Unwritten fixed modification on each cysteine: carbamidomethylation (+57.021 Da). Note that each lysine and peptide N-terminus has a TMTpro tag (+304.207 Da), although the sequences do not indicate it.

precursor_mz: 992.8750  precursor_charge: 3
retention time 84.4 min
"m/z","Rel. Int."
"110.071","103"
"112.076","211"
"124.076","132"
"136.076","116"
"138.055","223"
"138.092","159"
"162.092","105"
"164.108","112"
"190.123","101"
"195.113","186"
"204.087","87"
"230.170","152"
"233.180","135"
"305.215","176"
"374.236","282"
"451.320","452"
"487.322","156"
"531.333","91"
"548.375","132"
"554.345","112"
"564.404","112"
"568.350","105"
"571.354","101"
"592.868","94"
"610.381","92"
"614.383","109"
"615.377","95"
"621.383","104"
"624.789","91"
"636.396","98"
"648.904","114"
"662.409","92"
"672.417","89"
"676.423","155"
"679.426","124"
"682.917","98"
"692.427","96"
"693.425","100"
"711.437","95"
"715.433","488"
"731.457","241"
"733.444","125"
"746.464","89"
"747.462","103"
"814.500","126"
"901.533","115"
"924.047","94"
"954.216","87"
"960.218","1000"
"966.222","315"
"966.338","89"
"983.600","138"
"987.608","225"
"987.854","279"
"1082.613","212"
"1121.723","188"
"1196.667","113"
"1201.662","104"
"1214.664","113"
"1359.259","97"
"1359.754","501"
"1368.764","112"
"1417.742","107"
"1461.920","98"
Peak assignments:
451.320 y1 +K
564.404 y2 +I
1121.723 y7
1461.920 y10 +PSR
731.457 y10^2+
924.047 y14^2+
1082.613 y17^2+ +VSM
1196.667 y19^2+ +LD
487.322 b2-H3PO4
715.433 b4-H3PO4
814.500 b5-H3PO4
901.533 b6-H3PO4
1417.742 b11-H3PO4
1214.664 b20-H3PO4^2+
960.218 precursor-H3PO4^3+
305.215 intact tag
Top candidate: S[Phospho]ILDVSMGAQEPSRPLFSLIK
Reliability: fairly high, 90%
Theoretical neutral mass: 2975.6052 Da
Error: -0.7 ppm
Share of listed intensity explained: 37%
Cleavages seen: 7 of 20
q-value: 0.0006
Protein: Tumor necrosis factor alpha-induced protein 2 (TNFAIP2, Q03169)
Residues: 632-652
Protein's organism: Homo sapiens
Measured neutral mass: 2975.603 Da
Order taken from the database: S1-I2, L3-D4, V5-M7, G8-E11, P12-R14, P15-L19

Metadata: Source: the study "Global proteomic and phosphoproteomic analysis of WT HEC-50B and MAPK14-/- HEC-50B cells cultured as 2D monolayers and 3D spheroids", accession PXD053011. Organism: Homo sapiens. Experimental condition: strain: HEC-50B; material: cells; time: 12 days culture; extract: phosphopeptides (Fe-NTA enrichment); mixed conditions: wild type and MAPK14 knockout, 2D monolayer and 3D spheroid; fraction: 3. Enzymatic digestion was performed using trypsin. Data were collected with HCD fragmentation on Orbitrap Exploris 480.